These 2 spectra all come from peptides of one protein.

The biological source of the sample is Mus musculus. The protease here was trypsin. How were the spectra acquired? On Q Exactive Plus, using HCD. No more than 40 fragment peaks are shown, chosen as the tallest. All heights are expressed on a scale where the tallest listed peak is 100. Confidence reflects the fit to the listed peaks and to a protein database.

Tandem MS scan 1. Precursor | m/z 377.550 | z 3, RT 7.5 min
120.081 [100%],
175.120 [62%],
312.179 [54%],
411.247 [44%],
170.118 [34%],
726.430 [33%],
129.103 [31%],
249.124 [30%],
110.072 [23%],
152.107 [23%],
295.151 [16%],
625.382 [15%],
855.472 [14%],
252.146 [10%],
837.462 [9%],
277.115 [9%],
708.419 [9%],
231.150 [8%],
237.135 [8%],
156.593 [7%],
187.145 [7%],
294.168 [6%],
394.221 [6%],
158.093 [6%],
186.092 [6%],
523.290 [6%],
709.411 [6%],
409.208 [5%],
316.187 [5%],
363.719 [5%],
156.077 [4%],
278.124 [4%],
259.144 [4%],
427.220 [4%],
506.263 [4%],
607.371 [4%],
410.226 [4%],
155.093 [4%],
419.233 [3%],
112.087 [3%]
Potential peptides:
1. KFETK(+86.04)VHR (90%)
Fragment assignments:
175.120,y1
312.179,y2
156.593,y2^2
411.247,y3
625.382,y4
726.430,y5
363.719,y5^2
855.472,y6
506.263,b4
158.093,y1-17
294.168,y2-18
295.151,y2-17
394.221,y3-17
607.371,y4-18
708.419,y5-18
837.462,y6-18
419.233,y6-18^2
259.144,b2-17
237.135,internal VH
316.187,internal TK(+86.04)
110.072,immonium H
112.087,immonium R-17
120.081,immonium F

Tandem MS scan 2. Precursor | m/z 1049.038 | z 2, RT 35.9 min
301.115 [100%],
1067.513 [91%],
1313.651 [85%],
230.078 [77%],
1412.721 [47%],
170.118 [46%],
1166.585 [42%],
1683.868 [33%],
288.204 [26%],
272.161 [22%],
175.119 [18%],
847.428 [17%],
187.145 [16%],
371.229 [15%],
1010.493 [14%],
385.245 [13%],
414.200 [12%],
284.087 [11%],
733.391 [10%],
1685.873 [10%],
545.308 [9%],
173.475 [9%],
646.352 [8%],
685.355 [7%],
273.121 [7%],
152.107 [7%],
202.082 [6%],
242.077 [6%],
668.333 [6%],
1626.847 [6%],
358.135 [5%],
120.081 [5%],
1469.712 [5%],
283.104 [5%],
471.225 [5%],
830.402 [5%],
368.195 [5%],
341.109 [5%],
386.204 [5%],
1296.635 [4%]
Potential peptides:
1. NDAIGK(+86.04)VFVGYNSTGAELR (90%)
Fragment assignments:
175.119,y1
288.204,y2
545.308,y5
646.352,y6
733.391,y7
847.428,y8
1010.493,y9
1067.513,y10
1166.585,y11
1313.651,y12
1412.721,y13
1626.847,y14
1683.868,y15
230.078,b2
301.115,b3
414.200,b4
471.225,b5
685.355,b6
830.402,y8-17
1296.635,y12-17
283.104,b3-18
284.087,b3-17
668.333,b6-17
202.082,a2
273.121,a3
386.204,a4
272.161,internal GK(+86.04)
371.229,internal GK(+86.04)V
385.245,internal IGK(+86.04)
120.081,immonium F

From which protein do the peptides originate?
Synaptotagmin-1 (Syt1, P46096).

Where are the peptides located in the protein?
KFETKVHR (192-199), NDAIGKVFVGYNSTGAELR (370-388).

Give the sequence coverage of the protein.
Out of 421 residues, 27; that is 6%.